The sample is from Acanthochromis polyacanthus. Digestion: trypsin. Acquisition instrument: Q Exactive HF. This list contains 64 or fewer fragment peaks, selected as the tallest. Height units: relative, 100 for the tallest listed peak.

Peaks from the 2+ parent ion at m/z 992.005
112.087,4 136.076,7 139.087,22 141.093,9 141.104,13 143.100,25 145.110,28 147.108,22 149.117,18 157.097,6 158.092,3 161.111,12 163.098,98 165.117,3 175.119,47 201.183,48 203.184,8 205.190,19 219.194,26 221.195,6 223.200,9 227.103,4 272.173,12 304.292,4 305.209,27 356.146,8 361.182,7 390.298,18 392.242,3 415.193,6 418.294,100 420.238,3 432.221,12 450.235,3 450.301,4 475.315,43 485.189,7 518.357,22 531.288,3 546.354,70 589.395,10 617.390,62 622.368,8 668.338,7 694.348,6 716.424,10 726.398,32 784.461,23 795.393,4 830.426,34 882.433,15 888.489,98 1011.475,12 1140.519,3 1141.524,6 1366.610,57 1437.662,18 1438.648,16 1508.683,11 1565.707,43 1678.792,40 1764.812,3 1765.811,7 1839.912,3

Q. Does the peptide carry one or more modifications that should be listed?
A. Yes, the peptide bears an iTRAQ 8-plex tag on the N-terminus.

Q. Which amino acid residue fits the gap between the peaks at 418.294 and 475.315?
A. Measured gap 57.021 versus residue mass 57.021: a match to glycine (G).

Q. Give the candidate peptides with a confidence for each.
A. (+304.21)-LGAAPEEESTYVAGER (confidence 99%)

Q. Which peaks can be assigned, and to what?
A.
112.087  imm R-NH3
136.076  imm Y
158.092  y1-NH3
175.119  y1
227.103  internal PE
305.209  intact tag
356.146  internal PEE
361.182  y3
390.298  a1
415.193  y4-NH3
418.294  b1
432.221  y4
475.315  b2
485.189  internal PEEE
518.357  a3
531.288  y5
546.354  b3
589.395  a4
617.390  b4
694.348  y6
795.393  y7
882.433  y8
1011.475  y9
1140.519  y10
1366.610  y12
1437.662  y13
1508.683  y14
1565.707  y15